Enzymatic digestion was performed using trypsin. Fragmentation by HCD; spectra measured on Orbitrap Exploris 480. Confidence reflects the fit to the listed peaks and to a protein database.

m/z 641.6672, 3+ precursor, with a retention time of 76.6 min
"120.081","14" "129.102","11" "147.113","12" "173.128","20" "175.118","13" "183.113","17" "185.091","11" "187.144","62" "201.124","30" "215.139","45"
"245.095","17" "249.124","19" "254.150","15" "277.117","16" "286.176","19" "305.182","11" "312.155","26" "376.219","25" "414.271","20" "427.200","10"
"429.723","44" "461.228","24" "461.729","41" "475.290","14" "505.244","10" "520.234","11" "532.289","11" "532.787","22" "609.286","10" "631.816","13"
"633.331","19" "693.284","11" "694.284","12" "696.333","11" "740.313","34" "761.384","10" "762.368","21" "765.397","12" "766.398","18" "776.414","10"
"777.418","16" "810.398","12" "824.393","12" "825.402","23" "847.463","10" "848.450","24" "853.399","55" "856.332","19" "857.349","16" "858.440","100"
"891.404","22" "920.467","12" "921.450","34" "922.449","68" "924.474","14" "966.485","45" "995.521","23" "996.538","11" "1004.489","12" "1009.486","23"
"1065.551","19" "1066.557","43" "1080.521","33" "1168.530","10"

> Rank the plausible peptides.
HQQQSMLLVPMDTPGIK (almost certain)

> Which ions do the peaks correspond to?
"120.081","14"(none) "129.102","11"(y1-18) "147.113","12"(y1) "173.128","20"(none) "175.118","13"(none) "183.113","17"(none) "185.091","11"(none) "187.144","62"(none) "201.124","30"(none) "215.139","45"(none)
"245.095","17"(none) "249.124","19"(none) "254.150","15"(none) "277.117","16"(none) "286.176","19"(none) "305.182","11"(none) "312.155","26"(none) "376.219","25"(none) "414.271","20"(y4) "427.200","10"(b7^2+)
"429.723","44"(y8^2+) "461.228","24"(none) "461.729","41"(none) "475.290","14"(none) "505.244","10"(none) "520.234","11"(none) "532.289","11"(none) "532.787","22"(none) "609.286","10"(none) "631.816","13"(none)
"633.331","19"(none) "693.284","11"(none) "694.284","12"(none) "696.333","11"(none) "740.313","34"(b6) "761.384","10"(y7) "762.368","21"(none) "765.397","12"(none) "766.398","18"(none) "776.414","10"(none)
"777.418","16"(none) "810.398","12"(none) "824.393","12"(none) "825.402","23"(a7) "847.463","10"(none) "848.450","24"(none) "853.399","55"(b7) "856.332","19"(none) "857.349","16"(none) "858.440","100"(y8)
"891.404","22"(none) "920.467","12"(none) "921.450","34"(none) "922.449","68"(none) "924.474","14"(none) "966.485","45"(b8) "995.521","23"(none) "996.538","11"(none) "1004.489","12"(none) "1009.486","23"(none)
"1065.551","19"(b9) "1066.557","43"(none) "1080.521","33"(none) "1168.530","10"(none)

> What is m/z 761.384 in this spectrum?
m/z 761.384 is assigned as y7, that is, the last 7 residues (MDTPGIK), charge 1+.

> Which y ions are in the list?
y1, y4, y7 and y8.

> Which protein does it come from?
Acyl-CoA dehydrogenase family, member 10 (Acad10, A0ABZ3NNP8), residues 851 to 867.